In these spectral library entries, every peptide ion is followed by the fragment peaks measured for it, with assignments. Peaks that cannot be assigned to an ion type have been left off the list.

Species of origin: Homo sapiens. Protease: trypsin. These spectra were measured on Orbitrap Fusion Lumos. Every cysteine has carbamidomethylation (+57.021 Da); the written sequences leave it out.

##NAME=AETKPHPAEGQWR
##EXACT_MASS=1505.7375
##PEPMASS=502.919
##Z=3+
# Peak m/z,Intensity,ion
158.091,101,y1-NH3
173.092,512,a2
175.118,226,y1
201.087,284,b2
422.209,475,y7^2+
539.265,303,y9^2+
546.275,183,y4
646.332,189,b6-H2O
653.838,446,y11^2+
664.337,311,b6
675.324,413,y5
728.344,528,y6-H2O
746.362,288,y6
843.411,1000,y7
Estimated confidence: 99%

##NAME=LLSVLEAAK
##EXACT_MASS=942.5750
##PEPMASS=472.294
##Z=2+
# Peak m/z,Intensity,ion
102.055,74,immonium E
129.102,125,y1-H2O
130.086,45,y1-NH3
147.112,96,y1
199.180,862,a2
201.123,182,y2-NH3
218.149,73,y2
227.175,182,b2
272.123,54,internal EAA
289.186,146,y3
300.189,66,internal LSV
314.171,77,internal LEA
418.230,113,y4
429.236,47,internal SVLE
531.314,162,y5
630.390,65,y6
717.413,1000,y7
830.495,171,y8
Estimated confidence: 99%

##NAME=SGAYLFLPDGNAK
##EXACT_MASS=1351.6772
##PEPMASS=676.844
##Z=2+
# Peak m/z,Intensity,ion
120.080,150,immonium F
129.102,129,y1-H2O
136.075,640,immonium Y
145.060,114,b2
147.112,75,y1
200.139,44,y2-H2O
207.112,99,internal AY-CO
216.097,265,b3
235.106,90,internal AY
249.160,90,internal YL-CO
277.154,96,internal YL
292.130,45,internal GAY
332.193,42,y3
348.189,59,internal AYL
351.165,218,a4
379.160,200,b4
384.150,73,internal PDGN
389.213,256,y4
424.224,54,internal YLF
455.189,71,internal PDGNA
464.251,93,a5
474.233,85,b5-H2O
492.245,119,b5
504.243,58,y5
583.280,60,y6-H2O
584.266,91,y6-NH3
601.293,1000,y6
633.330,40,y12^2+
639.314,52,b6
714.376,429,y7
843.446,39,y8-H2O
861.443,727,y8
974.525,327,y9
1137.580,82,y10
Estimated confidence: 99%